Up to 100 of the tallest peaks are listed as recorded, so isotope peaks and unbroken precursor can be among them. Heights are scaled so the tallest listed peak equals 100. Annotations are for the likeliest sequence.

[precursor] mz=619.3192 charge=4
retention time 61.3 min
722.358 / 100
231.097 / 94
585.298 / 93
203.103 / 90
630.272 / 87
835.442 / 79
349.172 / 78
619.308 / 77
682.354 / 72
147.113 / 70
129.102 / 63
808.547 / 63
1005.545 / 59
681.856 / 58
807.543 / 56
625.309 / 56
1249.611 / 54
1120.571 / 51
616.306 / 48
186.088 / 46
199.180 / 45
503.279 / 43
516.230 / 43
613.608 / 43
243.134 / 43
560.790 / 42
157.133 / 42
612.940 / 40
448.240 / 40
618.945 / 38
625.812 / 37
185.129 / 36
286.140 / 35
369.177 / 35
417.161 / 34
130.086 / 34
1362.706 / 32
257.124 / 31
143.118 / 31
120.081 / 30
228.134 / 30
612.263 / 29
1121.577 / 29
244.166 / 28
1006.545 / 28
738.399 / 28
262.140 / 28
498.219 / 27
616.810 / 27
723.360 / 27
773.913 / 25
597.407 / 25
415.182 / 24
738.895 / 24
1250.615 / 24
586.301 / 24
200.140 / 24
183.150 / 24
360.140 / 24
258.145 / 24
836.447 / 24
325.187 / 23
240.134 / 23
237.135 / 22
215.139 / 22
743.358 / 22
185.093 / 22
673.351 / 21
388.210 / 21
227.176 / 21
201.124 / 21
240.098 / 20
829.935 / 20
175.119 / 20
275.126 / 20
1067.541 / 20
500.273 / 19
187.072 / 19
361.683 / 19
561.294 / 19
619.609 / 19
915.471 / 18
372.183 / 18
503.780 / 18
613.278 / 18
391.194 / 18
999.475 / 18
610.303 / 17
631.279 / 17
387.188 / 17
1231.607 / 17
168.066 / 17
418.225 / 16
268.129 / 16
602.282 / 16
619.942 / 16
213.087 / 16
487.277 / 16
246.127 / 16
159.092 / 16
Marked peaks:
147.11 → y1 +K
262.14 → y2 +D
349.17 → y3 +S
448.24 → y4 +V
585.30 → y5 +H
722.36 → y6 +H
361.68 → y6++
835.44 → y7 +I
418.23 → y7++
1005.55 → y9 +GI
503.28 → y9++
1120.57 → y10 +N(deam)
560.79 → y10++
1249.61 → y11 +E
625.31 → y11++
1362.71 → y12 +L
681.86 → y12++
738.40 → y13++ +L
773.91 → y14++ +A
231.10 → b2 +TE
360.14 → b3 +E
417.16 → b4 +G
516.23 → b5 +V
630.27 → b6 +N
743.36 → b7 +L
999.48 → b10 +GQA
129.10 → y1-H2O
130.09 → y1-NH3
1231.61 → y11-H2O
616.31 → y11-H2O++
213.09 → b2-H2O
498.22 → b5-H2O
612.26 → b6-H2O
203.10 → a2
602.28 → a6
157.13 → internal-AL-CO
185.13 → internal-AL
186.09 → internal-GQ
187.07 → internal-EG
199.18 → internal-LL-CO
200.14 → internal-NL-CO
215.14 → internal-LE-CO
227.18 → internal-LL
228.13 → internal-NL
237.14 → internal-HV
243.13 → internal-LE
257.12 → internal-GQA
268.13 → internal-EGV-H2O
275.13 → internal-HH
286.14 → internal-EGV
388.21 → internal-IHH
415.18 → internal-EEGV
487.28 → internal-IHHV
503.78 → y9++ isotope
561.29 → y10++ isotope
586.30 → y5 isotope
616.81 → y11-H2O++ isotope
625.81 → y11++ isotope
631.28 → b6 isotope
682.35 → y12++ isotope
723.36 → y6 isotope
738.90 → y13++ isotope
836.45 → y7 isotope
1006.55 → y9 isotope
1121.58 → y10 isotope
1250.62 → y11 isotope
Suggested sequence: TEEGVNLGQALLEN(deam)GIIHHVSDK (0.99)
Modifications: deamidation on N14 | Chemical formula: C106H172N30O38 | Intensity explained: 73% | Backbone bonds with an ion: 19 of 22 | Protein match: Phosphatidylinositol 3,4,5-trisphosphate-dependent Rac exchanger 1 protein (PREX1, Q8TCU6) | Position in protein: 460-482 | Taxon: Homo sapiens | Observed mass: 2473.248 Da

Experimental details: The biological source of the sample is Homo sapiens. Sample details: clinical group: histologically normal; time: adult; material: CD4+ T cells; extract: basic reversed-phase peptide fractionation; method: basic reversed-phase fractionation, LTQ Orbitrap Elite; fraction: 07. Enzyme used for proteolysis: trypsin. The technique used to fragment the peptides was HCD.